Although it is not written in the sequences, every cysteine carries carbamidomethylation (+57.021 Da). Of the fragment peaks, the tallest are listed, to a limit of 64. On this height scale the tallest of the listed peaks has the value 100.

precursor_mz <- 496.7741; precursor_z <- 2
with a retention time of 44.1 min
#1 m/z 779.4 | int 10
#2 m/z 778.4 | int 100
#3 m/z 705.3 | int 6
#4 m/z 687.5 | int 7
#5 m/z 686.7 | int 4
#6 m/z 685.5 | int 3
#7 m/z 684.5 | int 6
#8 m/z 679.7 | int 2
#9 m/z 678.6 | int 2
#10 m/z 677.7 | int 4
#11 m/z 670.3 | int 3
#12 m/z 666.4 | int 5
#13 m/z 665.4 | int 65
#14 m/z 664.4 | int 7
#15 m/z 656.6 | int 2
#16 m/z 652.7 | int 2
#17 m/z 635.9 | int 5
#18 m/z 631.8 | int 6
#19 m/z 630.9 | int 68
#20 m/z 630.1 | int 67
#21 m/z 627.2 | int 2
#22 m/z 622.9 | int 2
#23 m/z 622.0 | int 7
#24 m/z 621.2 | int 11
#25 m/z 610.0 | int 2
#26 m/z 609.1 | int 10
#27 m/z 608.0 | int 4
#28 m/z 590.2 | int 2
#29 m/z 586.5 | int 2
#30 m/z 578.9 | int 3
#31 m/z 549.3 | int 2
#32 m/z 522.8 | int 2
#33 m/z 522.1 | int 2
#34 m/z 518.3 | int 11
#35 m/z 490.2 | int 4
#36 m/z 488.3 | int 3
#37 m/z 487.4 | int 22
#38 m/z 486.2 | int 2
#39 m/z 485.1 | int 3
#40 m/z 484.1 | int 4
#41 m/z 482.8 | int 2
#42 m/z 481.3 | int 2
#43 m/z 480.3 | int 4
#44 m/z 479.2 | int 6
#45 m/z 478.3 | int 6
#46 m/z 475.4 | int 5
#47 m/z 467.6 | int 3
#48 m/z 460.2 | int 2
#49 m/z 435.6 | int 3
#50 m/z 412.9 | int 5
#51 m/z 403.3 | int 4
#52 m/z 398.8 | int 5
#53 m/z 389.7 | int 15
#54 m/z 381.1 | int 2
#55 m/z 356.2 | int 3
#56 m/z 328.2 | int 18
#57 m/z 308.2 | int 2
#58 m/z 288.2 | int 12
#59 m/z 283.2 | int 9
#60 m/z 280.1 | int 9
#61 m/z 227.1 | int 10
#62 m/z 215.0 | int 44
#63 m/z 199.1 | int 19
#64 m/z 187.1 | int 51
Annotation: 288.2: y2, 403.3: y3, 518.3: y4, 665.4: y5, 778.4: y6, 389.7: y6 2+, 215.0: b2, 328.2: b3, 475.4: b4, 705.3: b6, 187.1: a2, 666.4: y5 13C, 779.4: y6 13C
Suggested sequence: TLIFN[Deamidated]DLR
Probability: 0.98
Elemental formula: C45H73N11O14
Precursor error: -0.2 ppm
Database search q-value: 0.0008

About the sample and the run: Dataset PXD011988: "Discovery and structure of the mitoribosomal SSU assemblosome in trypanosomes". Derived from Trypanosoma brucei brucei TREU927. Sample details: strain: TREU927; material: affinity-purified mitoribosomal small subunit assembly intermediate. Digested with trypsin. The mass spectrometer used for acquisition was LTQ Orbitrap Elite. Fragment tolerance: 0.5 m/z.